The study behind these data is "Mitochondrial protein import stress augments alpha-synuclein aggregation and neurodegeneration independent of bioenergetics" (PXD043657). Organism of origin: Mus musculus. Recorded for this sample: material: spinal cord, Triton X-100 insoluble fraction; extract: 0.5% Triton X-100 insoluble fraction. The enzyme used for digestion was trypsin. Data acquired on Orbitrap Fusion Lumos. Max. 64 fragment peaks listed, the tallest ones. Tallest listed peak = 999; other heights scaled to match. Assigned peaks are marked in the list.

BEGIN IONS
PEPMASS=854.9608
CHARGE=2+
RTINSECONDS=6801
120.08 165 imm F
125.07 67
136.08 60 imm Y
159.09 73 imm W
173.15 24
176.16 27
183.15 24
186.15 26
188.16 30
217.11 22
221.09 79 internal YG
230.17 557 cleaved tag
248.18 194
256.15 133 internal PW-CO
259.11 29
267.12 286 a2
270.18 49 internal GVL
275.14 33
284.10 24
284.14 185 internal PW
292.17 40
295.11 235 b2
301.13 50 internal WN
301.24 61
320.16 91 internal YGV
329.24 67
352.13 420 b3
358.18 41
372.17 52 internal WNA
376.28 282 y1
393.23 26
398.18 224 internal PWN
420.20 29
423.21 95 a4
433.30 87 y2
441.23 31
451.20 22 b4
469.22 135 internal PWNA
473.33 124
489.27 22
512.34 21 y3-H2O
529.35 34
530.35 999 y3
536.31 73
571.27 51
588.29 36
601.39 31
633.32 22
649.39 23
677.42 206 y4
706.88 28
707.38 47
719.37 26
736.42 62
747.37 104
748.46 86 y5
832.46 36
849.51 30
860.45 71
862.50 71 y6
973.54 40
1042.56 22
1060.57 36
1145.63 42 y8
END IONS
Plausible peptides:
#1 MYGVLPWNAFPGK[TMT6plex], probability 99%
Molecular formula: C80[13C]4H122N17[15N]O18S; Monoisotopic mass: 1707.9010 Da; Error: +3.6 ppm; Intensity explained: 73%; Protein: Myelin proteolipid protein (Plp1, P60202); Location: 206-218; Protein's organism: Mus musculus; Measured neutral mass: 1707.907 Da; Order not fixed by the main ion series: M1-Y2, P6-W7